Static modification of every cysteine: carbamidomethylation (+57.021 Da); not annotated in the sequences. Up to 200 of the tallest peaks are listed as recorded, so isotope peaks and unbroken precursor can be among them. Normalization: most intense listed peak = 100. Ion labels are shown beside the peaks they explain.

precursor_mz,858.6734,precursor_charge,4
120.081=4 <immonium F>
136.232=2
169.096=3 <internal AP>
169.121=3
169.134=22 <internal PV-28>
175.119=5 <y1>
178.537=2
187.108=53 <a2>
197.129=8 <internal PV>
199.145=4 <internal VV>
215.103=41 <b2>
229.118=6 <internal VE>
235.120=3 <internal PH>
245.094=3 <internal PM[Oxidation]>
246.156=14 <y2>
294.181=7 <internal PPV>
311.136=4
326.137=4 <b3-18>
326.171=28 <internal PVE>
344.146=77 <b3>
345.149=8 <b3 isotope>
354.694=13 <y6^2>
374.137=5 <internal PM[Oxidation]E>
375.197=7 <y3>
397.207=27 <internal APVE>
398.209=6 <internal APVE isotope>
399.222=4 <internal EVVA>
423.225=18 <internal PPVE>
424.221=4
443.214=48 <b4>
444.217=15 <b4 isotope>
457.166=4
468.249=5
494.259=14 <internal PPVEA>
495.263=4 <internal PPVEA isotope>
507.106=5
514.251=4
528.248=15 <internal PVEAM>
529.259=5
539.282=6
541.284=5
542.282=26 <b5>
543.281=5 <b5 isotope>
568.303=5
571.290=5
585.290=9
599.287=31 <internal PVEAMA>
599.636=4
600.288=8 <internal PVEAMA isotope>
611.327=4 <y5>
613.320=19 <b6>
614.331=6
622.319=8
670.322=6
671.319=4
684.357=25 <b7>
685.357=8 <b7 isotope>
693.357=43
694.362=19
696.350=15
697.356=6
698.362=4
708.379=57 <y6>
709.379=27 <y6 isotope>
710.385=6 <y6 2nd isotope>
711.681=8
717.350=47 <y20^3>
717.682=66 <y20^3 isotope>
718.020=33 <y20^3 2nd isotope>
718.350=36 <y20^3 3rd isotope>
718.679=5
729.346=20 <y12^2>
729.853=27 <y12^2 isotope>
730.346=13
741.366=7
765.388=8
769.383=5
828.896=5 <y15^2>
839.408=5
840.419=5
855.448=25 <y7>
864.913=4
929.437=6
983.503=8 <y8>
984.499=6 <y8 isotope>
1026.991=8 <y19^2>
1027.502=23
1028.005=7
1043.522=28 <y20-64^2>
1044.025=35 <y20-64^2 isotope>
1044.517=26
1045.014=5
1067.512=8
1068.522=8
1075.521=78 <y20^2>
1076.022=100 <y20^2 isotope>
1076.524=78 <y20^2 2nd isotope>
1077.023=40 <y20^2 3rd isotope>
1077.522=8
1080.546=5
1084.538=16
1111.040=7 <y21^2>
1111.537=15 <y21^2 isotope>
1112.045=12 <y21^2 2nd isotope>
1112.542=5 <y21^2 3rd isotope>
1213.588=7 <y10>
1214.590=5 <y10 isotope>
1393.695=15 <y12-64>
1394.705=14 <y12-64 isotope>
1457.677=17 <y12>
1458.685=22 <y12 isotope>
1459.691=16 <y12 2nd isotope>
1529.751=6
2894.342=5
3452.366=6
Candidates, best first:
1. DVEVVAAPVEAMAPPVEAGAAPM[Oxidation]ETQFPHVEAR 0.99
Mods: oxidation on M23; Chemical formula: C150H235N39O49S2; Calculated mass: 3430.6537 Da; Precursor mass error: +3.1 ppm; Protein's organism: Homo sapiens; Order not fixed by the main ion series: D1-V2, P8-M12, P15-A18, G19-A21, P22-M23, E24-T25, H29-V30

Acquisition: The sample was sourced from Homo sapiens. enzyme=trypsin. Fragmented using HCD.